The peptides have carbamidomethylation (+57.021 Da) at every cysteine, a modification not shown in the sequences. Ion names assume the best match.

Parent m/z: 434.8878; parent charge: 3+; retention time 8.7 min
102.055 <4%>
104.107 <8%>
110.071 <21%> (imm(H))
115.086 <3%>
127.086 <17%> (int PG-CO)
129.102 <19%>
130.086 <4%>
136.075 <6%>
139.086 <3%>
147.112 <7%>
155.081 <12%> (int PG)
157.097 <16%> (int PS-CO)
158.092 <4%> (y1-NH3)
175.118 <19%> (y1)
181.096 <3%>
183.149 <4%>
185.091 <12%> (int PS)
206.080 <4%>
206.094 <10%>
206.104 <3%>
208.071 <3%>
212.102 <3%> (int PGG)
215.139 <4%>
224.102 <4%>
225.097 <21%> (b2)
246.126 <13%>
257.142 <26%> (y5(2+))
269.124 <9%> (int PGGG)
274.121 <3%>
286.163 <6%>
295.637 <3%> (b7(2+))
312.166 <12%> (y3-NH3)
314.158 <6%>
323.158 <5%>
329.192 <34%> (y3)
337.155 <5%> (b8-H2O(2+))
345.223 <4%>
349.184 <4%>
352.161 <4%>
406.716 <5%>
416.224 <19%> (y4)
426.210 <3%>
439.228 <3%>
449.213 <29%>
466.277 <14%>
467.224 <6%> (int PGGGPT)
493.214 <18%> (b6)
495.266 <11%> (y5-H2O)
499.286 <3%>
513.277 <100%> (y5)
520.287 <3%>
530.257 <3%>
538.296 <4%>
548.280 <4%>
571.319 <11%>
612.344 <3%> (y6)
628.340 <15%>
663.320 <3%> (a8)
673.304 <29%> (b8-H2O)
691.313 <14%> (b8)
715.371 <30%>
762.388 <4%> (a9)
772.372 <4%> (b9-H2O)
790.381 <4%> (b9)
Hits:
  SHPGGGPTVPSPGR 99%
Elemental formula: C55H87N19O18 | Precursor mass error: -4.7 ppm | Matched intensity: 62% | Bonds covered: 8 of 13 | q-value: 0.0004 | Protein: Tensin-1 (Tns1, E9Q0S6) | Precursor neutral mass: 1301.642 Da

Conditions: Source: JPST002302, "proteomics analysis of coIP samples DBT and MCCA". Species: Mus musculus. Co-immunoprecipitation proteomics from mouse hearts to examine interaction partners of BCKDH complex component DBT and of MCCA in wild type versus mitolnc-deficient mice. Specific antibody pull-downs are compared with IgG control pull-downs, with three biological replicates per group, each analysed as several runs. Sample details: genotype: wild type; treatment: anti-MCCA antibody pull-down. Digestion enzyme: trypsin. Instrument: Q Exactive, HCD.